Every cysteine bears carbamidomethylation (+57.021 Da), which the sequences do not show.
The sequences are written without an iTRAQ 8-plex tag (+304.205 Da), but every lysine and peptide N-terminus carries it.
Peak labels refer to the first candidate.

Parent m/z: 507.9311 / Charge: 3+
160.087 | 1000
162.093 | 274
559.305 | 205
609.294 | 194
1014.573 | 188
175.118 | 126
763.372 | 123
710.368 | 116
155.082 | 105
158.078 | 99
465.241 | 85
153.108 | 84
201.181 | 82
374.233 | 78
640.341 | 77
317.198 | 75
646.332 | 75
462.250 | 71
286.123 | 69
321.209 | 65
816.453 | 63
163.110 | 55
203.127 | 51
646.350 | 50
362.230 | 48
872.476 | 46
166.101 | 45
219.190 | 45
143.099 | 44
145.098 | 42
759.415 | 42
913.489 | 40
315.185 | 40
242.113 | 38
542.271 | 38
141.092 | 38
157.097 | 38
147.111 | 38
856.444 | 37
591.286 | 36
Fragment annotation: 175.118 y1, 462.250 y4, 559.305 y5, 646.332 y6, 759.415 y7, 913.489 y9, 465.241 b1, 609.294 b3, 763.372 b5, 542.271 y5-NH3, 591.286 b3-H2O, 242.113 int SGP, 286.123 int PGM
Proposed sequence: CSGPGLSPGMVR
Chance of being right: 99%
Alternatives: none in contention
Formula: C56[13C]7H108N19[15N]O19S2
Cleavages seen: 7 of 11
Protein match: Filamin-A (Flna, Q8BTM8)
Residues: 1453-1464
Precursor neutral mass: 1520.771 Da
Order not fixed by the main ion series: S2-G3, P4-G5, G9-V11

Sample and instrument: organism=Mus musculus. Enzymatic digestion was performed using trypsin. These spectra were measured on TripleTOF 5600.